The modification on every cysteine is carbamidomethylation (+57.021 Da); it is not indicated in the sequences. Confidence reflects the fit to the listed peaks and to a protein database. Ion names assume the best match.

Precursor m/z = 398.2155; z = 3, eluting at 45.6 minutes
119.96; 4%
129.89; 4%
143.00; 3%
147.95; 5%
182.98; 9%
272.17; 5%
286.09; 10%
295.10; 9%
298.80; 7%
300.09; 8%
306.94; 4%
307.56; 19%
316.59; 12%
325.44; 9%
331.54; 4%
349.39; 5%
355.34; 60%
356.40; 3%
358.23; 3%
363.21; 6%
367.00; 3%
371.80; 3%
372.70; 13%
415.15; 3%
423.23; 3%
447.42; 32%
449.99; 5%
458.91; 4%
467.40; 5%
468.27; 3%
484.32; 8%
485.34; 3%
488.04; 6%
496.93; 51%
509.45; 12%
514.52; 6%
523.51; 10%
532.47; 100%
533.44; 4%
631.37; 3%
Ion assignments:
147.95 → y1 +E
295.10 → y2 +F
423.23 → y3 +K
447.42 → y7 2+
496.93 → y8 2+ +V
532.47 → y9 2+ +A
355.34 → y9 3+
300.09 → b3 +(+42.01)-SAV
415.15 → b4 +D
316.59 → y5-H2O 2+
182.98 → b2-H2O
325.44 → y5 2+ or y8-H2O 3+
523.51 → b9 2+ or y9-H2O 2+
119.96 → immonium F
Best match: (+42.01)-SAVDKRAKFE (confidence 99%)
Mods: acetylation on the N-terminus
Calculated mass: 1191.6248 Da
Share of listed intensity explained: 68%
Residues the ladder does not order: K5-A7

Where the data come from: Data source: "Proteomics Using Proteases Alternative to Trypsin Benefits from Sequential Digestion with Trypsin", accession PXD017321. The sample was obtained from Schizosaccharomyces pombe OY26. The sample: strain: oy26; material: whole cell lysate; extract: in-gel digest with GluC. Digested with Glu-C. Fragmentation: CID; instrument: LTQ Orbitrap Elite. Fragment tolerance: 0.5 m/z.